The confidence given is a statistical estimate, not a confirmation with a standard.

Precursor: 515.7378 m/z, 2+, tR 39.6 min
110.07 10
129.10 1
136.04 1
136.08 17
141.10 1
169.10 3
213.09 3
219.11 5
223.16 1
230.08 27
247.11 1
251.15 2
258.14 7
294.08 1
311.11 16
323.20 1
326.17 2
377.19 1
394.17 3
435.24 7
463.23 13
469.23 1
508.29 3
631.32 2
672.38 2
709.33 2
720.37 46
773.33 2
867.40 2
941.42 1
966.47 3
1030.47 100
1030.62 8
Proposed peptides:
1. YM(+15.99)PDLHPAA (confidence 0.99)
Mods: oxidation on M2; Cleavages seen: 5 of 8; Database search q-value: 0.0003; From protein: Cbp/p300-interacting transactivator 2 (CITED2, Q99967); Position in protein: 134-142; Precursor neutral mass: 1029.461 Da
Peak labels:
| m/z | ion |
|---|---|
| 110.07 | H immonium |
| 136.08 | Y immonium |
| 247.11 | b2-64 |
| 258.14 | y3 |
| 311.11 | b2 |
| 326.17 | internal PDL |
| 377.19 | y4-18 |
| 463.23 | internal PDLH |
| 508.29 | y5 |
| 631.32 | internal PDLHPA |
| 709.33 | b6-64 |
| 720.37 | y7 |
| 773.33 | b6 |
| 867.40 | y8 |
| 941.42 | b8 |
| 1030.47 | precursor |

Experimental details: Sampled organism(s): Homo sapiens. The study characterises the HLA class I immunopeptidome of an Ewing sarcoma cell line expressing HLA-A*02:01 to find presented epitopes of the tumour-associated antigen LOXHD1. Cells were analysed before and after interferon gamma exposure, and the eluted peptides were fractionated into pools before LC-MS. Take into account that no protease digestion was applied to these peptides. Measurements were performed with Orbitrap Fusion as the instrument.